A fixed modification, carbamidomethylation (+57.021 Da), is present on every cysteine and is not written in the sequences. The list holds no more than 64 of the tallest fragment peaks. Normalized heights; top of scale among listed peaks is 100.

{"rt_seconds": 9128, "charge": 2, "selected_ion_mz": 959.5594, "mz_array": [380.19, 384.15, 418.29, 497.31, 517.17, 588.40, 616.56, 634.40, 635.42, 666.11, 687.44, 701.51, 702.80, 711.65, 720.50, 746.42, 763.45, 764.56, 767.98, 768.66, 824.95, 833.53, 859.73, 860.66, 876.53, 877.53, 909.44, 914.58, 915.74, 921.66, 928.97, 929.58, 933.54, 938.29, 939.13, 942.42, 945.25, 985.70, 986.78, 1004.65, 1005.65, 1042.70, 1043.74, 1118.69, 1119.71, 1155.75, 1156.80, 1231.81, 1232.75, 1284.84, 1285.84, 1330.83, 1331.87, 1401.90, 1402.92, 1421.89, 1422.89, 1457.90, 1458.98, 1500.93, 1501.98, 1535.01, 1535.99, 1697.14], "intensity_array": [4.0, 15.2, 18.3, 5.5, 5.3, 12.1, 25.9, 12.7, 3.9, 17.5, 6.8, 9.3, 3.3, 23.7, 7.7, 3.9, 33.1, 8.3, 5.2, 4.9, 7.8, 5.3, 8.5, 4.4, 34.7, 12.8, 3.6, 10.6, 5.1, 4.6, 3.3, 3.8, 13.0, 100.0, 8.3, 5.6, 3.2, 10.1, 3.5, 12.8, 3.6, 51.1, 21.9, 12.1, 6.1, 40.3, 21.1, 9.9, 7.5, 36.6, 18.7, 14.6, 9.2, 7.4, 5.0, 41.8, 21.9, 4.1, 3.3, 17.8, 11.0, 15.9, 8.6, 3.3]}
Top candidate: (+43.01)-GVAILHEIGANIVAVTLGK - 0.75
Measured neutral mass: 1917.104 Da
Annotated peaks:
418.29	y4
588.40	y6
687.44	y7
914.58	y9
985.70	y10
1042.70	y11
1155.75	y12
1284.84	y13
1421.89	y14
711.65	y14²⁺
1535.01	y15
767.98	y15²⁺
384.15	b4
497.31	b5
634.40	b6
763.45	b7
876.53	b8
933.54	b9
1004.65	b10
1118.69	b11
1231.81	b12
1330.83	b13
666.11	b13²⁺
1401.90	b14
701.51	b14²⁺
1500.93	b15
746.42	b7-NH3
1697.14	b17-H2O
616.56	b12²⁺ or b6-H2O
635.42	b6 isotope
764.56	b7 isotope
877.53	b8 isotope
915.74	y9 isotope
986.78	y10 isotope
1005.65	b10 isotope
1043.74	y11 isotope
1119.71	b11 isotope
1156.80	y12 isotope
1232.75	b12 isotope
1285.84	y13 isotope
1331.87	b13 isotope
1402.92	b14 isotope
1422.89	y14 isotope
1501.98	b15 isotope
1535.99	y15 isotope

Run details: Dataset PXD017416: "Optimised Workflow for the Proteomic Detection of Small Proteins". Sample from Bacillus subtilis subsp. subtilis str. 168. Conditions of this sample: strain: 168 trp+; material: cells; extract: Lys-C digest; method: LTQ Orbitrap Elite, CID. The spectra were recorded with CID fragmentation. The fragment scans are low resolution (about ±0.5 m/z).